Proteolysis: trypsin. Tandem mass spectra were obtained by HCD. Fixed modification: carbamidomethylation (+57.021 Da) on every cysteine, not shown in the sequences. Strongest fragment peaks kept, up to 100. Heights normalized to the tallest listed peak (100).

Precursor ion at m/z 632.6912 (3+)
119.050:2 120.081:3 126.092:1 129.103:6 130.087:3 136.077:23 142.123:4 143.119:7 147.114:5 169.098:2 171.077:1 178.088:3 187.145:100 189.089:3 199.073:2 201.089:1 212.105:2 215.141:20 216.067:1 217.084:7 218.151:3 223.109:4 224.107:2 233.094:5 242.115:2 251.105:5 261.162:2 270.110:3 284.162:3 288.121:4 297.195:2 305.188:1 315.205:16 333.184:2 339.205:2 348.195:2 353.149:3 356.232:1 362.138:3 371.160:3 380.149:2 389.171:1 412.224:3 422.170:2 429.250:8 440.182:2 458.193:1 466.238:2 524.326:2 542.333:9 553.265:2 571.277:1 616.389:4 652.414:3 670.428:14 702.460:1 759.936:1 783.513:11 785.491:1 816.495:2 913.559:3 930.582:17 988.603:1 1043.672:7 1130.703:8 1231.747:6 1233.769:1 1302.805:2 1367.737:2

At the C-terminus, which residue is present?
Lysine, written K.

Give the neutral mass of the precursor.
Result 1895.052 Da; calc: (m/z − 1.00728) × 3.

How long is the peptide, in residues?
17 amino acid residues.

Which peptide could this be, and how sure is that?
TLYSEATSLFIKLNPAK (near certain)

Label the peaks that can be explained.
| m/z | ion |
|---|---|
| 187.145 | a2 |
| 136.077 | imm. Y |
| 215.141 | b2 |
| 930.582 | y8 |
| 315.205 | y3 |
| 670.428 | y6 |
| 783.513 | y7 |
| 542.333 | y5 |
| 1130.703 | y10 |
| 429.250 | y4 |
| 1043.672 | y9 |
| 217.084 | int. SE |
| 129.103 | y1-H2O |
| 1231.747 | y11 |
| 147.114 | y1 |
| 233.094 | int. YS-H2O |
| 251.105 | int. YS |
| 288.121 | int. SEA |
| 223.109 | int. YS-CO |
| 362.138 | int. YSE-H2O |
| 130.087 | y1-NH3 |
| 189.089 | int. TS |
| 218.151 | y2 |
| 120.081 | imm. F |
| 412.224 | y4-NH3 |
| 913.559 | y8-NH3 |
| 270.110 | int. SEA-H2O |
| 212.105 | int. NP |
| 380.149 | int. YSE |
| 199.073 | int. SE-H2O |
| 348.195 | int. SLF |
| 297.195 | y3-H2O |
| 261.162 | int. LF |
| 169.098 | int. PA |
| 389.171 | int. SEAT |
| 356.232 | int. KLN |
| 171.077 | int. TS-H2O |
| 201.089 | int. EA |
| 759.936 | y14++ |

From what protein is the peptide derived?
Acyl-coenzyme A thioesterase THEM4 (THEM4, Q5T1C6), residues 221 to 237.

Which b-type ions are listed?
b2.

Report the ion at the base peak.
m/z 187.145 is a2: the first 2 residues (TL), charge 1+, minus CO.

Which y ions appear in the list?
y1, y2, y3, y4, y5, y6, y7, y8, y9, y10, y11 and y14.